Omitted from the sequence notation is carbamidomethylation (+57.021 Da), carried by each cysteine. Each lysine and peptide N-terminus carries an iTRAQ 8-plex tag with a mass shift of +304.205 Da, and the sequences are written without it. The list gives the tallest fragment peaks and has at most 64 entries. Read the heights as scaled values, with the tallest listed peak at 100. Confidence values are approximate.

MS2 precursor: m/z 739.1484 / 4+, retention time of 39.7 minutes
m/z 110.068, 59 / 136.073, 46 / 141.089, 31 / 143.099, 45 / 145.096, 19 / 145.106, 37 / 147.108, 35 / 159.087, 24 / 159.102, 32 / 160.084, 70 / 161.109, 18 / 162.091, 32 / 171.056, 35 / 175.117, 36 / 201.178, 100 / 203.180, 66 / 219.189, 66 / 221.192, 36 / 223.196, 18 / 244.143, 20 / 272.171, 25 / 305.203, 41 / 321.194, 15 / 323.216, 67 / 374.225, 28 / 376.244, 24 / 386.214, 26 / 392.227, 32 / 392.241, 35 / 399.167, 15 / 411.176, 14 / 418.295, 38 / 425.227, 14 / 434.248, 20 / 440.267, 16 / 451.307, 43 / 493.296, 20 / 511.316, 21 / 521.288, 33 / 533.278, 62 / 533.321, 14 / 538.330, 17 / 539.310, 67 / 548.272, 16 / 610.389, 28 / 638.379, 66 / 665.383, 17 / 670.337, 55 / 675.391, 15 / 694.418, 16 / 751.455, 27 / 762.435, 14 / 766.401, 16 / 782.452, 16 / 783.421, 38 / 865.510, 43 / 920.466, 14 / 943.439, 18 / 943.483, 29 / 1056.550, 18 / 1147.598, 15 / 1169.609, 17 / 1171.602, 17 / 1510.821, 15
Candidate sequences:
  SFVLNLGKDSNNLCLHFNPR - confident, 99%
Modified residues: only the fixed ones; Theoretical neutral mass: 2952.5854 Da; Error: -7.1 ppm; Backbone bonds with an ion: 13 of 19; Protein match: Galectin-1 (Lgals1, P16045); Protein's organism: Mus musculus; Observed mass: 2952.564 Da; Stretches of unproven order: L6-N12
Fragment assignments:
| m/z | ion |
|---|---|
| 539.310 | b2 |
| 638.379 | b3 |
| 533.278 | y4 |
| 110.068 | imm H |
| 670.337 | y5 |
| 865.510 | b5 |
| 783.421 | y6 |
| 175.117 | y1 |
| 392.241 | b1 |
| 610.389 | a3 |
| 751.455 | b4 |
| 386.214 | y3 |
| 272.171 | y2 |
| 511.316 | a2 |
| 1056.550 | y8 |
| 943.439 | y7 |
| 766.401 | y6-17 |
| 411.176 | int. CLH |

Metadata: Species: Mus musculus. Recorded for this sample: material: cultured fibroblast cells; time: 24 h treatment; medium: DMEM with 10% fetal bovine serum; mixed in run: normal NIH-3T3 and Ras-transformed NIH-3T3 cells treated with vehicle (DMSO), geldanamycin, PU-H71 or pochoxime A. The digestion used trypsin. The mass spectrometer used for acquisition was TripleTOF 5600.